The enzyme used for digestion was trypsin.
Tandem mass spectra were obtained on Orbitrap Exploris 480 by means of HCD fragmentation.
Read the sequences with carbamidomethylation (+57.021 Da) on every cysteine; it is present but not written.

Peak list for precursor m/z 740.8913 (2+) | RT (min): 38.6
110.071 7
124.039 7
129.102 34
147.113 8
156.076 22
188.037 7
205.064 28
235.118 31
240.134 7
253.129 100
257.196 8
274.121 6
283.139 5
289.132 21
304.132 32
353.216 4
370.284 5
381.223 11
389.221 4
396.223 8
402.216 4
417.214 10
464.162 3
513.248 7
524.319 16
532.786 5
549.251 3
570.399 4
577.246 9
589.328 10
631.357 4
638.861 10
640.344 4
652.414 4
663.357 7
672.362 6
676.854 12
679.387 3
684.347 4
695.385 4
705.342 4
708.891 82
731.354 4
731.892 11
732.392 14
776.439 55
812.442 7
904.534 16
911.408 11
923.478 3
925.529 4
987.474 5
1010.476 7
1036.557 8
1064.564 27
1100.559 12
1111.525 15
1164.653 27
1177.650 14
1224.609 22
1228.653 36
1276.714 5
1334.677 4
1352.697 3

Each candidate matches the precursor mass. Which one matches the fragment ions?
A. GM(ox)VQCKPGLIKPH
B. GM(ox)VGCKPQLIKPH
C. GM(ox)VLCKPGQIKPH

C, peptide GM(ox)VLCKPGQIKPH. The number of matched b and y ions is 13 for A, 13 for B and 21 for C.

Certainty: 99%
Fragment assignments: 156.076 y(1); 253.129 y(2); 381.223 y(3); 679.387 y(6); 776.439 y(7); 904.534 y(8); 1064.564 y(9); 532.786 y(9)²⁺; 1177.650 y(10); 589.328 y(10)²⁺; 1276.714 y(11); 638.861 y(11)²⁺; 205.064 b(2); 304.132 b(3); 417.214 b(4); 577.246 b(5); 705.342 b(6); 987.474 b(9); 1100.559 b(10); 1228.653 b(11); 663.357 b(12)²⁺; 235.118 y(2)-H2O; 240.134 b(3)-CH4SO; 353.216 b(4)-CH4SO; 513.248 b(5)-CH4SO; 923.478 b(9)-CH4SO; 1036.557 b(10)-CH4SO; 1164.653 b(11)-CH4SO; 389.221 a(4); 549.251 a(5); 708.891 precursor-CH4SO²⁺; 274.121 internal LC; 283.139 internal PGQ; 289.132 internal CK; 396.223 internal PGQI; 402.216 internal LCK; 524.319 internal PGQIK; 110.071 H immonium